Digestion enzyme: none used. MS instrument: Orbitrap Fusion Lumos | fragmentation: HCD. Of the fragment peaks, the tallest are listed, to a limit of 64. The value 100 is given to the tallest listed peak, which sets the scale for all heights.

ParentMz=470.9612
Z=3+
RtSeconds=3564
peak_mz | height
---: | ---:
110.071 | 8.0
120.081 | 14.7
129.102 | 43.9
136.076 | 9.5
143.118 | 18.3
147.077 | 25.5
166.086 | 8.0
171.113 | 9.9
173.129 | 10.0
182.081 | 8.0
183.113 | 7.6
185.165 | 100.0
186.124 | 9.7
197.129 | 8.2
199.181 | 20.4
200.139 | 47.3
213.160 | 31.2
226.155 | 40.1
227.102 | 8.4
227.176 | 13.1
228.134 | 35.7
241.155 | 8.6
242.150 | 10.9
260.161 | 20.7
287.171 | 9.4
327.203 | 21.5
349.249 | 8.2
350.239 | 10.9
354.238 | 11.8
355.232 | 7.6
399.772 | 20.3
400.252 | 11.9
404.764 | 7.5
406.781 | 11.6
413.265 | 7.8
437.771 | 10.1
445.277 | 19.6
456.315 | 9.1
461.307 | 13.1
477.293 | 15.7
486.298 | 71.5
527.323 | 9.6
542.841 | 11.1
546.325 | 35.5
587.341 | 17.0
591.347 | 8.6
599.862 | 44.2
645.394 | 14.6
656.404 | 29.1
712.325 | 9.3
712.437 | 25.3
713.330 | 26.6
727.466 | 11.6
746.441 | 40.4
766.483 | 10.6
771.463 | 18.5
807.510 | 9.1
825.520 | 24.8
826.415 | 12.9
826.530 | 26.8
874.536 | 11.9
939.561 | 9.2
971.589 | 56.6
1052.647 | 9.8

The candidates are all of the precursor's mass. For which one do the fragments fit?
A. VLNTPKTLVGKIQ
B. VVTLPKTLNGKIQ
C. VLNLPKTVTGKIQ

C (VLNLPKTVTGKIQ).

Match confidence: near certain, 99%
Assignments: 147.077 -> y1 | 185.165 -> a2 | 186.124 -> int. GK | 200.139 -> int. LN-28 | 213.160 -> b2 | 226.155 -> int. PK | 228.134 -> int. LN | 242.150 -> y2-18 | 260.161 -> y2 | 287.171 -> int. TGK | 327.203 -> b3 | 437.771 -> y8^2 | 445.277 -> y4 | 477.293 -> y9-18^2 | 486.298 -> y9^2 | 527.323 -> int. PKTVT | 542.841 -> y10^2 | 546.325 -> y5 | 591.347 -> y11-17^2 | 599.862 -> y11^2 | 645.394 -> y6 | 656.404 -> y12^2 | 746.441 -> y7 | 766.483 -> b7 | 874.536 -> y8 | 971.589 -> y9